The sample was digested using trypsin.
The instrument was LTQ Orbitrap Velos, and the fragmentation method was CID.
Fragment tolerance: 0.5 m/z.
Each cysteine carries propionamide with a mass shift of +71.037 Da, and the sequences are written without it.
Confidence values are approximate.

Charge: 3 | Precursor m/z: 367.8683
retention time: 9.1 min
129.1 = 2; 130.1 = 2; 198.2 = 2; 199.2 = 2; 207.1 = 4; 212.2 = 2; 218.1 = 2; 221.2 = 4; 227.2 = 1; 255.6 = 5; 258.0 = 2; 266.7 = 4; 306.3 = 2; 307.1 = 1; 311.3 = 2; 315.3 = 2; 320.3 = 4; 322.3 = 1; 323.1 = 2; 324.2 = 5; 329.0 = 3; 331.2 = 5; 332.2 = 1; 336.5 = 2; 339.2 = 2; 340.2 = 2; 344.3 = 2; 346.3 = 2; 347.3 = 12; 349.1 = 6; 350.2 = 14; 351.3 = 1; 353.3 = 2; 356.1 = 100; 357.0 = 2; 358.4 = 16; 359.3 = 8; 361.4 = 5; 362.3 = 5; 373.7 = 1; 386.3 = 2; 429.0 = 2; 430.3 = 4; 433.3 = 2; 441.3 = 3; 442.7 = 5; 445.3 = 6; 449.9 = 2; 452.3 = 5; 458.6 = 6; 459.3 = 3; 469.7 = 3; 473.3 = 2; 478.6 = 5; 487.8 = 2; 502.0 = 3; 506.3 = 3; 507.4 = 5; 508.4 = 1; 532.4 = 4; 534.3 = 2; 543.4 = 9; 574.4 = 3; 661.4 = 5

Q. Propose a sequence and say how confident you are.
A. KNPTSENIAK
Confidence: very high

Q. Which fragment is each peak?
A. 218.1 (y2), 445.3 (y4), 574.4 (y5), 661.4 (y6), 430.3 (y8²⁺), 441.3 (b4)

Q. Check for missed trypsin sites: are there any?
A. The chain stayed uncut after K1, which makes 1.